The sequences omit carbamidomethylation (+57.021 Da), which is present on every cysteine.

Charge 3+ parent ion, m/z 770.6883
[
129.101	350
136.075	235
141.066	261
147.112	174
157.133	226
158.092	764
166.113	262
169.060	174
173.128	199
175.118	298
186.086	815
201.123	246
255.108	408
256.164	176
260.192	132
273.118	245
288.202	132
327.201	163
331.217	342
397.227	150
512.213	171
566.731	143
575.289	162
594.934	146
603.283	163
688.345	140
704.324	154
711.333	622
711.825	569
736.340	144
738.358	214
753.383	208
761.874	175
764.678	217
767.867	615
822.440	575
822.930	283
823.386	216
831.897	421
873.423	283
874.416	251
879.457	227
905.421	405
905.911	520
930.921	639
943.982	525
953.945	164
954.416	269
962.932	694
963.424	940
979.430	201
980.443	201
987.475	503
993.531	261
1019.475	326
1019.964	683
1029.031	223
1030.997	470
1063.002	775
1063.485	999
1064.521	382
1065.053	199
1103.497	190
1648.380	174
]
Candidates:
1) NASLDM[Oxidation]QLSELTEASEEDRR [0.99]
Intensity explained: 41% | Bonds covered: 12 of 19 | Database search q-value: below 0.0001 | Protein's organism: Caenorhabditis elegans | Order not shown by the fragments: N1-A2, S9-E10, L11-S15, E17-D18
Fragment assignments:
* 175.118 = y1
* 331.217 = y2
* 166.113 = y2++
* 575.289 = y4
* 704.324 = y5
* 603.283 = y10++
* 711.333 = y12++
* 767.867 = y13++
* 831.897 = y14++
* 905.421 = y15++
* 962.932 = y16++
* 1019.475 = y17++
* 1063.002 = y18++
* 186.086 = b2
* 273.118 = b3
* 823.386 = y14-NH3++
* 954.416 = y16-NH3++
* 987.475 = y17-CH4SO++
* 169.060 = b2-NH3
* 255.108 = b3-H2O
* 158.092 = a2
* 764.678 = parent-H2O+++

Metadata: Sample source (organism): Caenorhabditis elegans. Sample details: material: embryos; treatment: heat stress (26 °C); extract: GFP-Trap immunoprecipitation. The protein sample was treated with trypsin for digestion. Instrument and fragmentation method: Orbitrap Exploris 480, HCD.